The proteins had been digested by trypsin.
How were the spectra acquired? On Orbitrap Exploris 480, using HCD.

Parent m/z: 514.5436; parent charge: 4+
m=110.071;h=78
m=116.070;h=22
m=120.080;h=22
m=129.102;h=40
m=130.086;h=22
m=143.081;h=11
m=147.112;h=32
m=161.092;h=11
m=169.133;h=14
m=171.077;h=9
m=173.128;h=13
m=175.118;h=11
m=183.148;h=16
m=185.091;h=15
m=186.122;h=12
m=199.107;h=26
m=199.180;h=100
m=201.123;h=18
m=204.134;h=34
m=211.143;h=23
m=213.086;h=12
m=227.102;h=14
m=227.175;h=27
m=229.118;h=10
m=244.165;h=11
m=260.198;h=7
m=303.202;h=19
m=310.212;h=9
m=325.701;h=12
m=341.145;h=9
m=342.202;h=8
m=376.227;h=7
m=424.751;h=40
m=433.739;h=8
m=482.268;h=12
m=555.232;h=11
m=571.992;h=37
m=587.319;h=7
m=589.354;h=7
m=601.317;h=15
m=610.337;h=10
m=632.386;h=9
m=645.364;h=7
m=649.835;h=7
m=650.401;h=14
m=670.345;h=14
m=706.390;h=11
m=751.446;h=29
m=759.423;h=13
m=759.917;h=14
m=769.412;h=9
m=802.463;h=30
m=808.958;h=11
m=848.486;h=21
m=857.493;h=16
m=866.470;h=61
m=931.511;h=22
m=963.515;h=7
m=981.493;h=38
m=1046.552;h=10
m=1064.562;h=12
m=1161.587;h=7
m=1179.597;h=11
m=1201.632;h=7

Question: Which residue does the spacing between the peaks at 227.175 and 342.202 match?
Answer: The gap comes to 115.027. The residue that fits is aspartate (D), residue mass 115.027.

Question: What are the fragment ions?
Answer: 147.112 (y1 +K); 204.134 (y2 +G); 303.202 (y3 +V); 650.401 (y6 +HPL); 325.701 (y6²⁺); 848.486 (y8 +PT); 424.751 (y8²⁺); 963.515 (y9 +D); 482.268 (y9²⁺); 759.423 (y14²⁺); 808.958 (y15²⁺ +V); 857.493 (y16²⁺ +P); 571.992 (y16³⁺); 610.337 (y17³⁺ +D); 227.175 (b2 +II); 342.202 (b3 +D); 751.446 (b7); 376.227 (b7²⁺); 129.102 (y1-H2O); 130.086 (y1-NH3); 186.122 (y2-H2O); 587.319 (y11-H2O²⁺); 199.180 (a2); 183.148 (int. PL-CO); 185.091 (int. DP-CO); 199.107 (int. PT); 201.123 (int. ID-CO); 211.143 (int. PL); 213.086 (int. DP); 229.118 (int. ID); 310.212 (int. PLV); 110.071 (immonium H); 759.917 (y14²⁺+i)

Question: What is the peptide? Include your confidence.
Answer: IIDPVGRILDDPTHPLVGK 99%

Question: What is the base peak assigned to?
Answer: m/z 199.180 is labelled a2, which refers to the first 2 residues (II), charge 1+, minus CO.